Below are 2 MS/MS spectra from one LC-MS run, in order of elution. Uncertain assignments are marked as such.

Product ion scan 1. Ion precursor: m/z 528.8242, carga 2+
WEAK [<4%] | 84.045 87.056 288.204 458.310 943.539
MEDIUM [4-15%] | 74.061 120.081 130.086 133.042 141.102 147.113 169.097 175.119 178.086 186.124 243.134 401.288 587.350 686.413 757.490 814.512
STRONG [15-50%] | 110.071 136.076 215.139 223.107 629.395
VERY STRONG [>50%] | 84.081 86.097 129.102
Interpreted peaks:
175.119	y1
288.204	y2
401.288	y3
587.350	y4
686.413	y5
814.512	y6
943.539	y7
243.134	b2
215.139	a2
84.045	immonium E-H2O
84.081	immonium K-NH3
86.097	immonium L/I
Candidates:
* IEKVE(cam)ILR [0.65]
* IEK(cam)VEILR [0.10]

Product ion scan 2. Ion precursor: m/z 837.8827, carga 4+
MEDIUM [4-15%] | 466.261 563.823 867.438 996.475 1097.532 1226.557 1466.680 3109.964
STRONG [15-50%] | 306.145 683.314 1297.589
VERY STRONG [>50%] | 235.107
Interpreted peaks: -
Candidates: unknown

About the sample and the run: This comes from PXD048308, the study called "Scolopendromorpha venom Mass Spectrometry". Whole venoms from individual scolopendromorph centipedes were digested with trypsin and analysed by LC-MS/MS to characterise venom protein composition. Each individual venom sample was injected in technical triplicate, with spiked E. coli protein standards for label-free quantification. Sample details: organism: Hemiscolopendra marginata; material: whole venom; extract: tryptic digest with spiked E. coli protein standards. Protease for the digest: trypsin. Which instrument? Q Exactive HF.